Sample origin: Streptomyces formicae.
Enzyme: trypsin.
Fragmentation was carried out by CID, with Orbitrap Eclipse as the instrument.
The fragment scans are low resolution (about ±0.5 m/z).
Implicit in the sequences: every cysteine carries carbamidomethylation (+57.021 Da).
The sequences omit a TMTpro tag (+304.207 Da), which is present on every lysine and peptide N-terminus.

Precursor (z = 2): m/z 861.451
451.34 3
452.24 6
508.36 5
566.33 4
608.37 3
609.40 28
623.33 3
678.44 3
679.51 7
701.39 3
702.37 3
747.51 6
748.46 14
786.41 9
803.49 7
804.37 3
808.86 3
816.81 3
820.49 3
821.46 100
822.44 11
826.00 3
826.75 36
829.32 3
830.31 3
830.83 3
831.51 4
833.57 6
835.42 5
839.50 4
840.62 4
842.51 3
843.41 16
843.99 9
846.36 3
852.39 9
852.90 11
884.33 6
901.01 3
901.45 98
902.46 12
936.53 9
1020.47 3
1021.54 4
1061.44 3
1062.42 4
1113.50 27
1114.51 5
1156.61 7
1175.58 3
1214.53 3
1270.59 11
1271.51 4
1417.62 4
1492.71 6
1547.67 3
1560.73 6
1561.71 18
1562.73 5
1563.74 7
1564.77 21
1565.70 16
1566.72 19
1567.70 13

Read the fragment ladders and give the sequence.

The precursor at m/z 861.451, charge 2+, has a neutral mass of 1720.887 Da.

y ladder as read from the C-terminus, with water plus a proton (19.018) as the base:
y1 451.34: +432.32 = K(+304.21)
y2 508.36: +57.02 = G
y3 609.40: +101.04 = T
y5 821.46: +212.06 = a mass that would fit D + P, or L/I + V
y6 936.53: +115.07 = D
y8 1156.61: +220.08 = a mass that would fit G + Y
y9 1270.59: +113.98 = N
Final y -> MH+: 451.30 = F with the terminal +304.21

b series, read from the N-terminus, beginning at a proton (1.007):
b1 452.24: +451.23 = F with the terminal +304.21
b2 566.33: +114.09 = N
b3 623.33: +57.00 = G
b4 786.41: +163.08 = Y
b5 901.45: +115.04 = D
b7 1113.50: +212.05 = a mass that would fit D + P, or L/I + V
b8 1214.53: +101.03 = T
MH+ less water exceeds the last b ion by 489.35, corresponding to a mass that would fit G + K(+304.21)

Sequence with mass gaps: FNGYD[212.05 Da]TGK.

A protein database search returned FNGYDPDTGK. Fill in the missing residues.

212.05: PD, 212.080 by calculation
Calculated mass 1720.892 Da; observed 1720.887 Da.

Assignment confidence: 99%
Peak assignments: y5 821.46, b5 901.45, y3 609.40, b7 1113.50, b5 13C 902.46, y9 1270.59, y5 13C 822.44, b4 786.41, p-H2O 2+ 852.39, y6 936.53, y5-H2O 803.49, y8 1156.61, b5-NH3 884.33, b1 452.24, y2 508.36, b7 13C 1114.51, b2 566.33, b8 1214.53, b3 623.33, y1 451.34